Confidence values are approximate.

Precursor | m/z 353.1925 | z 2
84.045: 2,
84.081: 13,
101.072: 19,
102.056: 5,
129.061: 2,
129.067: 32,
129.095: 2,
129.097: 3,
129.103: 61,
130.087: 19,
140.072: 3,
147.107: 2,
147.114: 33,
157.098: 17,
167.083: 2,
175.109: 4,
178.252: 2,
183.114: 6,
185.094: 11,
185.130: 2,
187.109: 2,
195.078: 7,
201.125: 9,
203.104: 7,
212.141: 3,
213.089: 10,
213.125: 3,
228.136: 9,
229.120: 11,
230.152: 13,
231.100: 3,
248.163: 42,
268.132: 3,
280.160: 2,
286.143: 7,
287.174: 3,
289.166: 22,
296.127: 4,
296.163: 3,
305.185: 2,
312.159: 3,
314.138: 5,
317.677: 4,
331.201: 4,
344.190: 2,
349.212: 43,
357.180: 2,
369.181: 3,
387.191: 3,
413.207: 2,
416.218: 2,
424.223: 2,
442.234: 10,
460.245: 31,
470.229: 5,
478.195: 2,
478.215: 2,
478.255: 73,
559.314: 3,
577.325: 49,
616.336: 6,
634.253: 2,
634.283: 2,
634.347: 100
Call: AGVETTK (0.99)
Precursor mass error: -0.0 ppm
Intensity explained: 88%
Bonds covered: 6 of 6
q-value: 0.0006
Precursor neutral mass: 704.370 Da
Residues the ladder does not order: none
Fragment annotation: imm(E-18) (84.045), imm(K-17) (84.081), a2 (101.072), imm(E) (102.056), b2 (129.067), y1-18 (129.103), y1-17 (130.087), y1 (147.114), GV internal (157.098), TT-28 internal (175.109), TT-18 internal (185.094), VE-28 internal (201.125), TT internal (203.104), ET-18 internal (213.089), b3 (228.136), VE internal (229.120), y2-18 (230.152), ET internal (231.100), y2 (248.163), GVE-18 internal (268.132), y5-18(2+) (280.160), GVE internal (286.143), y5(2+) (289.166), y6(2+) (317.677), y3-18 (331.201), p-18(2+) (344.190), y3 (349.212), b4 (357.180), GVET internal (387.191), y4-18 (460.245), y4 (478.255), y5-18 (559.314), y5 (577.325), y6-18 (616.336), y6 (634.347)

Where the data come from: Organism(s): Homo sapiens. Sample details: material: blood plasma IgG; clinical group: healthy control. Cleaved with trypsin. MS/MS on Orbitrap Fusion Lumos, fragmentation by HCD.